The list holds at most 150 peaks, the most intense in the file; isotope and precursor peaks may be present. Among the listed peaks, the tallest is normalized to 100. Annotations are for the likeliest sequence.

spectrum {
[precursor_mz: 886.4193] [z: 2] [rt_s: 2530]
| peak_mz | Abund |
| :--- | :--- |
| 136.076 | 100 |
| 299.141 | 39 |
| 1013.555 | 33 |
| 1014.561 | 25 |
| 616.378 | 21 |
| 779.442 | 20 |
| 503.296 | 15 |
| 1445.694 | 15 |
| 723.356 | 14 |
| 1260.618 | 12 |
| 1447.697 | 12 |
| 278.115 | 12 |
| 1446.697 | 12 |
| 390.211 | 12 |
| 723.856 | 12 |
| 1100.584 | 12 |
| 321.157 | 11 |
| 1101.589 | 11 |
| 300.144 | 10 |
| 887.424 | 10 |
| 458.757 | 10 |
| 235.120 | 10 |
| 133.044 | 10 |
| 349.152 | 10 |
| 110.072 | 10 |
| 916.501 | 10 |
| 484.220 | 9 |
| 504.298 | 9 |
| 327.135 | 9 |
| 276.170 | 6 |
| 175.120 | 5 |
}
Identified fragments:
175.120  y1+ +R
276.170  y2+ +T
390.211  y3+ +N
503.296  y4+ +L
616.378  y5+ +I
779.442  y6+ +Y
916.501  y7+ +H
458.757  y7++
1013.555  y8+ +P
1100.584  y9+ +S
1260.618  y10+ +C[Carbamidomethyl]
1445.694  y13+ +GGA
723.356  y13++
327.135  b2+ +YY
299.141  a2+
235.120  internal PH
278.115  internal YGG
349.152  internal YGGA
110.072  immonium H
133.044  immonium C(cam)
136.076  immonium Y
300.144  a2+ isotope
504.298  y4+ isotope
723.856  y13++ isotope
1014.561  y8+ isotope
1101.589  y9+ isotope
1446.697  y13+ isotope
1447.697  y13+ 2nd isotope
First choice: YYGGAC[Carbamidomethyl]SPHYILNTR, 0.99
Formula: C79H114N22O23S; Theoretical neutral mass: 1770.8148 Da; Error: +5.2 ppm; Backbone bonds with an ion: 11 of 14; Protein match: Complement component C8 beta chain (C8B, A0A3Q2LBD1); Location: 195-209; Species: Equus caballus; Order taken from the database: G3-A5

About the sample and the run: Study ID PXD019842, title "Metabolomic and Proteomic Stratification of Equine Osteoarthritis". The analysed material came from Equus caballus. The sample: material: synovial fluid; extract: ProteoMiner depleted. Proteolytic enzyme: trypsin. Acquisition instrument: Q Exactive.